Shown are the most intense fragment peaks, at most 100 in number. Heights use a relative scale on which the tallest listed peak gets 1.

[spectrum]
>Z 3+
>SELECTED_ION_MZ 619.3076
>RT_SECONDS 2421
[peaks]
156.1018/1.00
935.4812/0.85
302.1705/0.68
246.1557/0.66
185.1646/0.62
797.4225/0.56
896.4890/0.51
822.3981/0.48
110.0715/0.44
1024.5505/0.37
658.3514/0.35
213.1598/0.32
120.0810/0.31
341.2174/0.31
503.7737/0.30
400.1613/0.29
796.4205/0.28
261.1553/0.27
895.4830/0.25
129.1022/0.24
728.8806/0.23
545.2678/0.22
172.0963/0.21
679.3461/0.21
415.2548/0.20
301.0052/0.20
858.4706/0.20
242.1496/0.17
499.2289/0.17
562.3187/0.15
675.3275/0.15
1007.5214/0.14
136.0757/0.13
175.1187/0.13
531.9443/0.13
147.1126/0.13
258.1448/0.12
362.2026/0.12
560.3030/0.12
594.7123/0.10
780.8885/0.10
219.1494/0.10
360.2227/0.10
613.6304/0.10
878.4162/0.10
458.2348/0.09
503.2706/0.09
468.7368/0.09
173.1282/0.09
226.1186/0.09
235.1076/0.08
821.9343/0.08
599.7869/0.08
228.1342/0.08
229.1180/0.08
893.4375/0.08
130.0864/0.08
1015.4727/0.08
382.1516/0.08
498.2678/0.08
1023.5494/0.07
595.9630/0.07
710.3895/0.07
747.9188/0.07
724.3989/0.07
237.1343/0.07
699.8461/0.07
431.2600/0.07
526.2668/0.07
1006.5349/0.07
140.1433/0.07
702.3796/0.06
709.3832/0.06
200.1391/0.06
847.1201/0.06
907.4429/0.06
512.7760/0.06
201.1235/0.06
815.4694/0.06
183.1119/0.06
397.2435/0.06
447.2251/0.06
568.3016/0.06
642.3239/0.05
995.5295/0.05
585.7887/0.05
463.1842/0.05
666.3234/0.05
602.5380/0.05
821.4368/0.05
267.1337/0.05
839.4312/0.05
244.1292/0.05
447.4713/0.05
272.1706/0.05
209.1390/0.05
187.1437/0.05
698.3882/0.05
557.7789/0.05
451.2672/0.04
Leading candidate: DFHVFTNHK[+72.0211]LSPDAR [0.90]
Modified residues: lactylation on K9
Molecular formula: C83H122N24O25
Share of listed intensity explained: 24%
Marked peaks: 110.0715: immonium H; 120.0810: immonium F; 175.1187: y1; 235.1076: a2; 246.1557: y2; 382.1516: b3-H2O; 400.1613: b3; 451.2672: HK[+72.0211]L internal; 458.2348: y4; 498.2678: y8^2; 499.2289: b4; 531.9443: y13^3; 545.2678: y5; 599.7869: b9^2; 613.6304: precursor-NH3^3; 658.3514: y6; 679.3461: y11^2; 699.8461: b11^2; 728.8806: y12^2; 858.4706: y7; 995.5295: y8

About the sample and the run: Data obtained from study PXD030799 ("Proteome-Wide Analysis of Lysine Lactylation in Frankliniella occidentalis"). Sample species: Frankliniella sp. BIOUG14947-G11. Conditions of this sample: material: whole insect; extract: anti-lactyllysine immunoaffinity enrichment. Proteolysis: trypsin. MS instrument: Q Exactive HF | fragmentation: HCD.